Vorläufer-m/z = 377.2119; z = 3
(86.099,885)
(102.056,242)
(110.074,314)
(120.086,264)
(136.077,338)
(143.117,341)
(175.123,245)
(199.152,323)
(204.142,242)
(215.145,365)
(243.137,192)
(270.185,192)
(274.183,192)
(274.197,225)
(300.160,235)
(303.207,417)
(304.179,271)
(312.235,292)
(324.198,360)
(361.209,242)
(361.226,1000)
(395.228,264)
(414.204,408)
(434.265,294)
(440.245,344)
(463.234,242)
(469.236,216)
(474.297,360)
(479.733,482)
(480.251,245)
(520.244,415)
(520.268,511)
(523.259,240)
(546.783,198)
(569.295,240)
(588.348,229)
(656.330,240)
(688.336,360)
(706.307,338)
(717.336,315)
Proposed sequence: ELVAENLSVR [0.99]
PTMs: none | Calculated mass: 1128.6139 Da | Mass error: -0.0 ppm | Share of listed intensity explained: 32% | Observed mass: 1128.614 Da | Residues whose order the peaks leave open: E1-L2, V3-E5
Annotation:
(86.099,885) <immonium L/I>
(102.056,242) <a(1)>
(110.074,314) <n/a>
(120.086,264) <n/a>
(136.077,338) <n/a>
(143.117,341) <n/a>
(175.123,245) <y(1)>
(199.152,323) <n/a>
(204.142,242) <n/a>
(215.145,365) <n/a>
(243.137,192) <b(2)>
(270.185,192) <n/a>
(274.183,192) <y(2)>
(274.197,225) <n/a>
(300.160,235) <n/a>
(303.207,417) <n/a>
(304.179,271) <n/a>
(312.235,292) <n/a>
(324.198,360) <b(3)-H2O>
(361.209,242) <n/a>
(361.226,1000) <y(3)>
(395.228,264) <b(4)-H2O>
(414.204,408) <n/a>
(434.265,294) <n/a>
(440.245,344) <n/a>
(463.234,242) <n/a>
(469.236,216) <n/a>
(474.297,360) <y(4)>
(479.733,482) <n/a>
(480.251,245) <n/a>
(520.244,415) <n/a>
(520.268,511) <n/a>
(523.259,240) <n/a>
(546.783,198) <n/a>
(569.295,240) <n/a>
(588.348,229) <y(5)>
(656.330,240) <b(6)>
(688.336,360) <n/a>
(706.307,338) <n/a>
(717.336,315) <n/a>

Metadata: Sample from Homo sapiens. Deep one-shot shotgun proteome profiling of an adult human dermal fibroblast cell line using a two-meter monolithic silica C18 capillary column without prefractionation. Triplicate measurements were merged to build a customised protein database for a project on iPS cells. Proteins were proteolysed with trypsin. The measurements were made on TripleTOF 5600.